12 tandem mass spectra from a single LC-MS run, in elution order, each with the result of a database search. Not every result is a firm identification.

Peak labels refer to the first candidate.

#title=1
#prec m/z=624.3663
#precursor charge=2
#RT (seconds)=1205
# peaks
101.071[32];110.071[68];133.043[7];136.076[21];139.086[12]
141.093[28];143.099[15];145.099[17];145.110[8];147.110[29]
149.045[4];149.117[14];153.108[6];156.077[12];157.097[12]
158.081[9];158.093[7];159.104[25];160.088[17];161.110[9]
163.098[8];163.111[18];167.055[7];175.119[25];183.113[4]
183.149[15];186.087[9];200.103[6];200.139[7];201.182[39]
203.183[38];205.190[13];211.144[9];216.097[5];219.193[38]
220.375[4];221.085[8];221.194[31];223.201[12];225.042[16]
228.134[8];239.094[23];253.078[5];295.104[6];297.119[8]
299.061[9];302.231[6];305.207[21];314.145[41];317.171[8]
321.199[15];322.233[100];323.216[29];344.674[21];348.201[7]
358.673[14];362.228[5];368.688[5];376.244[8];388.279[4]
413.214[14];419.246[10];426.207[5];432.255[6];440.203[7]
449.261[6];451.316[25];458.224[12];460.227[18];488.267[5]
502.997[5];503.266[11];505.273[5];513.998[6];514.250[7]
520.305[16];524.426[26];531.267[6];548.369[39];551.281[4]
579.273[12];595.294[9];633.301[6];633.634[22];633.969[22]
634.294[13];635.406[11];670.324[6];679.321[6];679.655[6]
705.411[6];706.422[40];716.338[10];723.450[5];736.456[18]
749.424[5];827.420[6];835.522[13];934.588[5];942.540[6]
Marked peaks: imm(Q) (101.071); a2+ (158.093); b2+ (186.087); b3-NH3+ (297.119); b3+ (314.145); b4+ (413.214); y1+ (451.316); y2+ (548.369); y3+ (635.406); y4+ (736.456); y5+ (835.522); y6+ (934.588)
Candidates:
1. NAQVVTSPK(itraq8) (fairly high, 90%)
Modifications: an iTRAQ 8-plex tag on K9
Intensity explained: 15%
Bond coverage: 7 of 8
Taxon: Penaeus vannamei

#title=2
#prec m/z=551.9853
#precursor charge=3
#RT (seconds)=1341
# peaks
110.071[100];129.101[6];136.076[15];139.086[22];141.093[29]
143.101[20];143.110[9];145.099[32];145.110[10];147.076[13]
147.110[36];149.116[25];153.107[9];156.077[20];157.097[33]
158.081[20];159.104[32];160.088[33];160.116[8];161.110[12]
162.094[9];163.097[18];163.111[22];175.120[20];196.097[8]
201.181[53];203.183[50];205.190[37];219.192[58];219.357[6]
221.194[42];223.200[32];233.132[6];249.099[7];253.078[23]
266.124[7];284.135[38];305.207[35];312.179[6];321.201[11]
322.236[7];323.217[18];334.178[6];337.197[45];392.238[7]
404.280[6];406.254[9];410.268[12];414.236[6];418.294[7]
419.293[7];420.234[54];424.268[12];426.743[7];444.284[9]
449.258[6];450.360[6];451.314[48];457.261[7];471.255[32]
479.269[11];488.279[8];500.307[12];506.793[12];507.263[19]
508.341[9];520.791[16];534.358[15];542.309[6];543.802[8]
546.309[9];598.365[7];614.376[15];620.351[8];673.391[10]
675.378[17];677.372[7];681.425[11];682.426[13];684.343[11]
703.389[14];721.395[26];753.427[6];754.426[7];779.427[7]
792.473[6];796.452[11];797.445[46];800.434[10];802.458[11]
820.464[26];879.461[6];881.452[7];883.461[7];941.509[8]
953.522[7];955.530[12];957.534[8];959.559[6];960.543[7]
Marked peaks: imm(Y) (136.076); b3++ (337.197); b5++ (414.236); y1+ (451.314); b6++ (471.255); b7++ (520.791); parent-NH3+++ (546.309); y2+ (614.376); b3+ (673.391); b6+ (941.509)
Candidates:
1. (itraq8)-RPDGPNVYK(itraq8) (low, 40%)
2. other (low, 60%)

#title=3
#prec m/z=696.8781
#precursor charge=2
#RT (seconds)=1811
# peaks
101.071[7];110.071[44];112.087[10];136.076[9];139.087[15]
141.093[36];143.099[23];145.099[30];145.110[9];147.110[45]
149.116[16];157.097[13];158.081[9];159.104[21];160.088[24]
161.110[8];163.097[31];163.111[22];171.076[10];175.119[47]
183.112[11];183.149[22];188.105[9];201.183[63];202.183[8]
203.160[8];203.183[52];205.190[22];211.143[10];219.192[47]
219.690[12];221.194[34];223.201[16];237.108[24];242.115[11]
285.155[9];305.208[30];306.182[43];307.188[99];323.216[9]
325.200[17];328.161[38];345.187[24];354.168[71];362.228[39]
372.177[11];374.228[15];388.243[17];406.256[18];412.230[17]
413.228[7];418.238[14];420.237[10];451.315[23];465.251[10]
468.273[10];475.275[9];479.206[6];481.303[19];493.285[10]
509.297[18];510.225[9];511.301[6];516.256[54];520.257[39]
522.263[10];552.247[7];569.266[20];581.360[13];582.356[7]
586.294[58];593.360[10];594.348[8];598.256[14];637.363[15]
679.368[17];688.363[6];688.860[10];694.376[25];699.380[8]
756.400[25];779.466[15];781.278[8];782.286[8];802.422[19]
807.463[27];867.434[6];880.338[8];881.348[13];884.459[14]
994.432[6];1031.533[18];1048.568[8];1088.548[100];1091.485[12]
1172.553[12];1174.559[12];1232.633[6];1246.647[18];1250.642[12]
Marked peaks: imm(Q) (101.071); imm(R-NH3) (112.087); y1+ (175.119); int. P(ox)GA (242.115); y3-NH3+ (328.161); y3+ (345.187); b1+ (362.228); a2+ (481.303); b2+ (509.297); y6-NH3+ (569.266); y6+ (586.294); b3+ (637.363); parent-NH3++ (688.363); parent-NH3++ iso1 (688.860); b4+ (694.376); y7+ (699.380); y8+ (756.400); a5+ (779.466); b5+ (807.463); y9-NH3+ (867.434); y9+ (884.459); y10+ (1031.533); b8+ (1048.568)
Candidates:
1. (itraq8)-GFQGLP(ox)GAP(ox)GR (medium, 70%)
2. other (very low, 30%)

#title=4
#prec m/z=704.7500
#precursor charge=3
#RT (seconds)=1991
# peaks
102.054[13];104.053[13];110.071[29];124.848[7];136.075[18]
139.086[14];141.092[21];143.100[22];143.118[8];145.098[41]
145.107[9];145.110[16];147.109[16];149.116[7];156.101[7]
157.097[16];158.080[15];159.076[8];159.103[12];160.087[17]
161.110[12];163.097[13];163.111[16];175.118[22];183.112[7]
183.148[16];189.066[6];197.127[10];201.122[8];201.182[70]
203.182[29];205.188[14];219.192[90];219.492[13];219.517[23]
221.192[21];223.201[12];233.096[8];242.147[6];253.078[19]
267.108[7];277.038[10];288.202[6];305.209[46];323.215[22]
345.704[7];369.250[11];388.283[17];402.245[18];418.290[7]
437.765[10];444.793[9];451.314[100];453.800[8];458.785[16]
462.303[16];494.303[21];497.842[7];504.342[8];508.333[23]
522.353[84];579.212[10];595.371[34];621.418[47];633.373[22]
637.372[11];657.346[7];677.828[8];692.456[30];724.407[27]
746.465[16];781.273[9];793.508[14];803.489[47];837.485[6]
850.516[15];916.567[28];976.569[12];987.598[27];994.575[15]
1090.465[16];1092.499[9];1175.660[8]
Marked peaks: imm(E) (102.054); imm(M) (104.053); int. GIA (242.147); cleaved tag (305.209); b5++ (402.245); y1+ (451.314); b6++ (458.785); b7++ (494.303); b2+ (504.342); y2+ (522.353); y3+ (621.418); b3+ (633.373); y4+ (692.456); b4+ (746.465); y5+ (793.508); b5+ (803.489); y6+ (850.516); b6+ (916.567); y8-H2O+ (976.569); b7+ (987.598); y8+ (994.575); b9+ (1175.660)
Candidates:
1. K(itraq8)AEIGIAMGSGTAVAK(itraq8) (high, 98%)
Modifications: an iTRAQ 8-plex tag on K1 and an iTRAQ 8-plex tag on K16
Intensity explained: 38%
Bond coverage: 14 of 15

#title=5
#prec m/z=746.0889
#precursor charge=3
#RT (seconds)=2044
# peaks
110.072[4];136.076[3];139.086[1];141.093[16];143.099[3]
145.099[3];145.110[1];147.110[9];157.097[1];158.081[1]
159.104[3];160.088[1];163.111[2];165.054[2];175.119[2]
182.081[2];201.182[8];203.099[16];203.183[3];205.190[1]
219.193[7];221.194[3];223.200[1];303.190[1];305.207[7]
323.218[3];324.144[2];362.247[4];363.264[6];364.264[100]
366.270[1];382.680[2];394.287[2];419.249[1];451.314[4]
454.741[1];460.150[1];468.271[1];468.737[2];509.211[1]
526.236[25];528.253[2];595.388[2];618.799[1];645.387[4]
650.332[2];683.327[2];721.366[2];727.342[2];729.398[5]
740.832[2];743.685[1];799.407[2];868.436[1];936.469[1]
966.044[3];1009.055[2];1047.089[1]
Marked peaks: y1+ (451.314); b3+ (650.332); b4+ (721.366); b5+ (868.436)
Candidates:
1. (itraq8)-TEDAFQELN(deam)K(itraq8)K(itraq8) (very low, 20%)
2. (itraq8)-TEDAFQ(deam)ELNK(itraq8)K(itraq8) (very low, 15%)
3. (itraq8)-PDQDRPSRQGK(itraq8)TSR (very low, 15%)
4. (itraq8)-TEDAFQELNK(itraq8)K(itraq8) selected as M+1 (very low, 5%)
5. other (low, 45%)

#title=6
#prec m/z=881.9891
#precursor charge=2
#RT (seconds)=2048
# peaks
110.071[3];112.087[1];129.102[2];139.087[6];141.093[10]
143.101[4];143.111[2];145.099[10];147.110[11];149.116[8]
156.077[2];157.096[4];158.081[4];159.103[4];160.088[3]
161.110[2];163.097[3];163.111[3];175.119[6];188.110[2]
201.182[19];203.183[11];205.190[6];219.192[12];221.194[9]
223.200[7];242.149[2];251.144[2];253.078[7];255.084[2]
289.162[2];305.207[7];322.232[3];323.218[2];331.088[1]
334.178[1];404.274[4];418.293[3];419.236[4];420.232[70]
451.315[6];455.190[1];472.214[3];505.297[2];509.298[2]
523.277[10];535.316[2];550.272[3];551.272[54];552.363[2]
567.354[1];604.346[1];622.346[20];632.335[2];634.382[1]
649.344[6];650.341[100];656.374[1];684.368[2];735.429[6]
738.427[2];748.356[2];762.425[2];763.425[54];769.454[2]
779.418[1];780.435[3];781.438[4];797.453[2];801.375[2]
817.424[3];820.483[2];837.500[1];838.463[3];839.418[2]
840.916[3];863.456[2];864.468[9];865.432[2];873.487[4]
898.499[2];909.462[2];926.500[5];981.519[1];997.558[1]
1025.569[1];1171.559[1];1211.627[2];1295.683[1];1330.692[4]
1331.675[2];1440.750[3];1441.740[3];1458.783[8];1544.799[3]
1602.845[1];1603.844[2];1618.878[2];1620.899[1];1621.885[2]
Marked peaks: imm(R-NH3) (112.087); b6-NH3++ (334.178); y1+ (451.315); b4-NH3+ (455.190); b4+ (472.214); y2+ (552.363); a6+ (656.374); b6+ (684.368); y4+ (738.427); a7+ (769.454); b7-NH3+ (780.435); b7+ (797.453); y5-NH3+ (820.483); y5+ (837.500); parent-NH3++ (873.487); a8+ (898.499); b8-NH3+ (909.462); b8+ (926.500); b9+ (1025.569); b11+ (1211.627)
Candidates:
1. REGEIVLEVGETK(itraq8) (medium, 75%)
2. other (very low, 25%)

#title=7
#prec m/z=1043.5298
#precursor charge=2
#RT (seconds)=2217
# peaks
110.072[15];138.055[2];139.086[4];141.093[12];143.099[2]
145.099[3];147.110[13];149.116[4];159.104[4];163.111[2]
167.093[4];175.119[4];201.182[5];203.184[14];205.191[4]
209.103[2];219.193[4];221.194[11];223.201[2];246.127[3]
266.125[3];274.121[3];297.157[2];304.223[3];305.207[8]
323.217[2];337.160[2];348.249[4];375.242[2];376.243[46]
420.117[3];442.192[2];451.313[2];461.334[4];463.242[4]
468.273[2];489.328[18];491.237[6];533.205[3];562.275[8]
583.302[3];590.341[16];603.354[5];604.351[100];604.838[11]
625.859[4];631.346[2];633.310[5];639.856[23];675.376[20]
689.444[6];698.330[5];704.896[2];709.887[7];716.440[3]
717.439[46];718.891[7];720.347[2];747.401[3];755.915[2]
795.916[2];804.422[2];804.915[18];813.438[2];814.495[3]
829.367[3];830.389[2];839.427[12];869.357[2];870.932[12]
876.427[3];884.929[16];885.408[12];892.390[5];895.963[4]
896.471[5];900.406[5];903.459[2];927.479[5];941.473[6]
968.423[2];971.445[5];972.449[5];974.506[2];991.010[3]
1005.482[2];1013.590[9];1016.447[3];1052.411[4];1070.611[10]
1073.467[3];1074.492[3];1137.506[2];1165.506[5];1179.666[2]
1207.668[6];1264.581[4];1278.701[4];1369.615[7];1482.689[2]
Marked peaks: imm(H) (110.072); int. HA (209.103); int. C(cam)I-CO (246.127); int. GHA (266.125); int. C(cam)I (274.121); int. PAQ (297.157); int. GHAA (337.160); a1+ (348.249); b1+ (376.243); int. SGDC(cam) (420.117); a2+ (461.334); b2+ (489.328); int. PAQGH (491.237); b3+ (604.351); b10-NH3++ (631.346); b10++ (639.856); b11++ (675.376); a4+ (689.444); b12-H2O++ (709.887); b4+ (717.439); b12++ (718.891); b13++ (747.401); b14-H2O++ (795.916); b14++ (804.915); b5+ (814.495); b15-NH3++ (876.427); b15++ (884.929); b16++ (941.473); b17++ (991.010); b7+ (1013.590); y10+ (1016.447); b8+ (1070.611); y11+ (1073.467); a9+ (1179.666); b9+ (1207.668); b10+ (1278.701); y14+ (1369.615); y15+ (1482.689)
Candidates:
1. (itraq8)-AIDIPAQGHAASGDC(cam)IVS (high, 99%)
Modifications: an iTRAQ 8-plex tag on the N-terminus and carbamidomethylation on C15
Intensity explained: 59%
Bond coverage: 16 of 17

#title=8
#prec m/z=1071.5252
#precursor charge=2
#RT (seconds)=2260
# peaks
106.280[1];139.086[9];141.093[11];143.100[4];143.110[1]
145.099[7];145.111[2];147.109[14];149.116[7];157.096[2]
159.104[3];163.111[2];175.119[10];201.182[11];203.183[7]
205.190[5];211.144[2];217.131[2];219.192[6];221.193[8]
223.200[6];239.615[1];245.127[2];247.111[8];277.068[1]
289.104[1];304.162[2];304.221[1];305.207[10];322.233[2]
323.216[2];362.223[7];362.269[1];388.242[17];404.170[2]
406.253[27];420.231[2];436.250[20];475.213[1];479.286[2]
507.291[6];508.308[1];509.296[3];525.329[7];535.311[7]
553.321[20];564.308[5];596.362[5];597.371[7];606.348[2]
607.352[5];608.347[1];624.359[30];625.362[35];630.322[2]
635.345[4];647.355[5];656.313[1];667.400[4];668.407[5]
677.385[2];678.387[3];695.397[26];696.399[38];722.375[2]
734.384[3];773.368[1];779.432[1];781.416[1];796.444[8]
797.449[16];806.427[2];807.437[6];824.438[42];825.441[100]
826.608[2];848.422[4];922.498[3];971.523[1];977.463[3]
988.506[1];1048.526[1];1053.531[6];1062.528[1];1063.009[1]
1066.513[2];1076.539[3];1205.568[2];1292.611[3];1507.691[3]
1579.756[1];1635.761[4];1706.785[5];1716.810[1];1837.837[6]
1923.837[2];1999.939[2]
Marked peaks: y1+ (175.119); y2+ (304.162); b1+ (436.250); a2+ (479.286); b2+ (507.291); b3+ (564.308); a4+ (607.352); y5-NH3+ (630.322); b4+ (635.345); y5+ (647.355); b5+ (722.375); y6+ (734.384); y7+ (848.422); y8+ (977.463); parent-H2O++ (1062.528); parent-NH3++ (1063.009); b8+ (1066.513); y9+ (1076.539); y10+ (1205.568); y11+ (1292.611); y13+ (1507.691); y15+ (1635.761); y16+ (1706.785)
Candidates:
1. (itraq8)-MAGASQSEVENSPFVER (fairly high, 90%)
Modifications: an iTRAQ 8-plex tag on the N-terminus
Intensity explained: 14%
Bond coverage: 14 of 16

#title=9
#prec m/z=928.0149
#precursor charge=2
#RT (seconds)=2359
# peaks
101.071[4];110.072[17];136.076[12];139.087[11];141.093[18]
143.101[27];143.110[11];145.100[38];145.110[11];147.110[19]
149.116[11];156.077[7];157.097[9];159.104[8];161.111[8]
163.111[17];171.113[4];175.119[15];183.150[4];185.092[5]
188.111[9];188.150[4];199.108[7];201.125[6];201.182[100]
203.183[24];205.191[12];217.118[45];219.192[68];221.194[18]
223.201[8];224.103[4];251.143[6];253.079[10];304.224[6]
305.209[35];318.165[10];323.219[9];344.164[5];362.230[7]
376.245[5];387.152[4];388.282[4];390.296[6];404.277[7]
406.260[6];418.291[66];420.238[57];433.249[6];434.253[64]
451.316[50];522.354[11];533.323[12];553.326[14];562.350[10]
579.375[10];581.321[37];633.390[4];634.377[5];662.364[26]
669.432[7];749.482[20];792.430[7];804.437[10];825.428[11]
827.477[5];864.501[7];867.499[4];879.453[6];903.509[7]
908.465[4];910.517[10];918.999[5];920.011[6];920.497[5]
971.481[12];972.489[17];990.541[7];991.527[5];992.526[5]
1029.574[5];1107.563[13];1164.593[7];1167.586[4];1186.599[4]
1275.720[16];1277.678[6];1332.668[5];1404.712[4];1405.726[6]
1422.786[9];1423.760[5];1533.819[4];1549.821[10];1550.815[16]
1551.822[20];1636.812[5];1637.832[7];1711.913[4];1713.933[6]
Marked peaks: imm(Y) (136.076); cleaved tag (305.209); b1+ (420.238); y1+ (451.316); y2+ (522.354); b2+ (533.323); a3+ (634.377); b3+ (662.364); y3+ (669.432); b4+ (825.428); b5-H2O+ (908.465); y6-H2O+ (910.517); parent-NH3++ (918.999); y7+ (1029.574); b8-H2O+ (1167.586); b9+ (1332.668)
Candidates:
1. (itraq8)-DLEYTTSAFAK(itraq8) selected as M+1 (high, 99%)
Modifications: an iTRAQ 8-plex tag on the N-terminus and an iTRAQ 8-plex tag on K11
Intensity explained: 19%
Bond coverage: 7 of 10

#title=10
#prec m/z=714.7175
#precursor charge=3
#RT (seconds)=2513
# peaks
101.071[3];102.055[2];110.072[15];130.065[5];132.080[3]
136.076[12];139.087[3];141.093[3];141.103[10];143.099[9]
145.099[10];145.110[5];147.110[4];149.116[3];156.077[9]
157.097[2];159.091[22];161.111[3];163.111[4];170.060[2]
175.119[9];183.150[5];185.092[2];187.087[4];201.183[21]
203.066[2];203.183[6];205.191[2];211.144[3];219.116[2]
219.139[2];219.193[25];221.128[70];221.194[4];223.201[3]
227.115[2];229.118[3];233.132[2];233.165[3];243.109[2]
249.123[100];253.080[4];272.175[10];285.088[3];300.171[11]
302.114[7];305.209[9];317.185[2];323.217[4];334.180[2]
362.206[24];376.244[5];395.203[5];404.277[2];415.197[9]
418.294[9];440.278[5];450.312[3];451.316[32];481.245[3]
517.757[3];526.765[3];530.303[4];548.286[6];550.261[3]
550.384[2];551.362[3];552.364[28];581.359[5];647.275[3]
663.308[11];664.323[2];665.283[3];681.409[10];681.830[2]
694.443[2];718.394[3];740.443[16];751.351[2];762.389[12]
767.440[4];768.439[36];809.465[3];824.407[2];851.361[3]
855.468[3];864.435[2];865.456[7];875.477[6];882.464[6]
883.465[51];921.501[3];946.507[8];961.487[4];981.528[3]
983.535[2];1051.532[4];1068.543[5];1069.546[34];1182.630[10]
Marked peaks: imm(Q) (101.071); imm(E) (102.055); y1+ (175.119); y7-NH3++ (362.206); y5+ (530.303); y7+ (740.443); b4+ (762.389); y8+ (855.468); b5+ (875.477); b6+ (946.507); y9+ (983.535)
Candidates:
1. (itraq8)-NEDVIAVNQDPLGIQGR (low, 50%)
2. other (low, 50%)

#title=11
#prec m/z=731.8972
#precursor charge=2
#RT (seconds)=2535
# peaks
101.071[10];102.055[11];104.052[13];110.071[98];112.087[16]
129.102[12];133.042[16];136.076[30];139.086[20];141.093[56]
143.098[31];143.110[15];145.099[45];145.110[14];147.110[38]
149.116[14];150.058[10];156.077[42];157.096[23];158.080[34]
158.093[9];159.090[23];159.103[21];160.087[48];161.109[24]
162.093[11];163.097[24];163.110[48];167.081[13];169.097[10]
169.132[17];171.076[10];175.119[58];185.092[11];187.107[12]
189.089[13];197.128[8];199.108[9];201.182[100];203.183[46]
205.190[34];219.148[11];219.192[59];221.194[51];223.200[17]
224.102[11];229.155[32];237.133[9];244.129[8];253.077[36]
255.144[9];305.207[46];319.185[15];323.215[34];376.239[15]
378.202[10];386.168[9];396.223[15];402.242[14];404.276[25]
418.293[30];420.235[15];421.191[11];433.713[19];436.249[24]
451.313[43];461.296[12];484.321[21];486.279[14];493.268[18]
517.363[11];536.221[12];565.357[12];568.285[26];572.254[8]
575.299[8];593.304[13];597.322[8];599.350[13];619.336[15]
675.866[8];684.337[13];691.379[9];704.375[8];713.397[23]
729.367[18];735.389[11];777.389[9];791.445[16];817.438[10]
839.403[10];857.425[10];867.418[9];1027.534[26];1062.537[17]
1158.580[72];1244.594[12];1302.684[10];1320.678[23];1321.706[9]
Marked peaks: imm(E) (102.055); imm(M) (104.052); imm(R-NH3) (112.087); y2+ (229.155); b1+ (436.249); y4+ (484.321); b2+ (493.268); b7++ (568.285); y5+ (599.350); b4+ (735.389); y7-H2O+ (839.403); y7+ (857.425); y9+ (1027.534)
Candidates:
1. (itraq8)-MGIEEDRVPL (fairly high, 85%)
2. other (very low, 15%)
Modifications: an iTRAQ 8-plex tag on the N-terminus
Intensity explained: 11%
Bond coverage: 8 of 9
Taxon: Penaeus vannamei

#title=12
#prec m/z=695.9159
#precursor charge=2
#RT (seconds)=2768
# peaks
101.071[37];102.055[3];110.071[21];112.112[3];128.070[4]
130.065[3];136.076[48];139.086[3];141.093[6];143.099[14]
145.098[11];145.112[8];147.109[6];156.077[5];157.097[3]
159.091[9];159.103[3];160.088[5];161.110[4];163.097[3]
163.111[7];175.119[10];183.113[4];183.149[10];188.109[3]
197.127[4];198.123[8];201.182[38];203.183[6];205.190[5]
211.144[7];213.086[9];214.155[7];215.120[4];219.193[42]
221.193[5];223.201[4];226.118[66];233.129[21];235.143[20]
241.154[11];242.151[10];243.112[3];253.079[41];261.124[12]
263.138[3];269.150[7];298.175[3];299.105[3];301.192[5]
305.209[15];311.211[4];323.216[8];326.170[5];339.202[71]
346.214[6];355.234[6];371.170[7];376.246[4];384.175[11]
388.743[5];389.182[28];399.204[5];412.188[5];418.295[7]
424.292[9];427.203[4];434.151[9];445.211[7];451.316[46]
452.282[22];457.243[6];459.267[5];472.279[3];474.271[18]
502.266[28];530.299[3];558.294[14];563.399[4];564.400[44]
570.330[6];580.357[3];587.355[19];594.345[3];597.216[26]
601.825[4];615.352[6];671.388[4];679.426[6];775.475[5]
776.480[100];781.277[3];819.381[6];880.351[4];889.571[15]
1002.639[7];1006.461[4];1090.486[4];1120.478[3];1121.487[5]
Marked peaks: imm(Q) (101.071); imm(Y) (136.076); a2+ (233.129); b2-H2O+ (243.112); b2+ (261.124); int. LPD (326.170); int. PQL (339.202); int. QLL (355.234); b3-H2O+ (371.170); y4++ (388.743); b3+ (389.182); y1+ (451.316); int. PQLL (452.282); a4+ (474.271); b4+ (502.266); y2+ (564.400); a5+ (587.355); b5+ (615.352); y3+ (679.426); y4+ (776.480); y5+ (889.571); y6+ (1002.639)
Candidates:
1. YPQLLPDIK(itraq8) (high, 99%)
Modifications: an iTRAQ 8-plex tag on K9
Intensity explained: 46%
Bond coverage: 7 of 8

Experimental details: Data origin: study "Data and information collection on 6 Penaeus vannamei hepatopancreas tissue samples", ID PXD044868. Sample source (organism): Penaeus vannamei. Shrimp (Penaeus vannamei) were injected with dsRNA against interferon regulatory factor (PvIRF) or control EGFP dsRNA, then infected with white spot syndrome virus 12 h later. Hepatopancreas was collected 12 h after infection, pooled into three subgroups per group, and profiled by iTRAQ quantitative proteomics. Conditions of this sample: material: hepatopancreas; treatment: white spot syndrome virus infection; time: 12 h post infection. The proteins were cleaved with trypsin. Spectra were acquired on Q Exactive HF.